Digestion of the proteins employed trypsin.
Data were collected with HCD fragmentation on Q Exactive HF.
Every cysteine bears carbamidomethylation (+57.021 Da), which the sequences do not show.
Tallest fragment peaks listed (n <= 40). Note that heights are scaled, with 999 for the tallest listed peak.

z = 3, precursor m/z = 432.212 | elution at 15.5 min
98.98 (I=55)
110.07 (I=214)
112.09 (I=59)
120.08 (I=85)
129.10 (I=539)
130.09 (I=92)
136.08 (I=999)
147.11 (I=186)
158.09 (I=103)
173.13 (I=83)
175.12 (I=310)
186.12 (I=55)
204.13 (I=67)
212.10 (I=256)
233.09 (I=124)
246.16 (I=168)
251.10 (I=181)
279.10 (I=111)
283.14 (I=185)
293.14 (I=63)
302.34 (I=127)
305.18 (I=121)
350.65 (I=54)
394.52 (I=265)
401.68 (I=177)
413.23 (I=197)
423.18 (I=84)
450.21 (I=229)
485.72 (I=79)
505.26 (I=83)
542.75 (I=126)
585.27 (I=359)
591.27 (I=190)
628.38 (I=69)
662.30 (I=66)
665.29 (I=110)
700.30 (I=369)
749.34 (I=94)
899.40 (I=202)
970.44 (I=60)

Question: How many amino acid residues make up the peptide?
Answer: The peptide is 12 residues long.

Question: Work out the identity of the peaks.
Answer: 110.07 = imm H, 129.10 = y1-18, 130.09 = y1-17, 147.11 = y1, 186.12 = y2-18, 204.13 = y2, 283.14 = int. PNA, 305.18 = y3, 394.52 = y11^3, 401.68 = y7^2, 450.21 = y8^2, 485.72 = y9^2, 505.26 = y5, 542.75 = y10^2, 591.27 = y11^2, 665.29 = y6, 899.40 = y8, 970.44 = y9

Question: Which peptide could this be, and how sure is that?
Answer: LPNAPHCAETGK
Estimated confidence: firm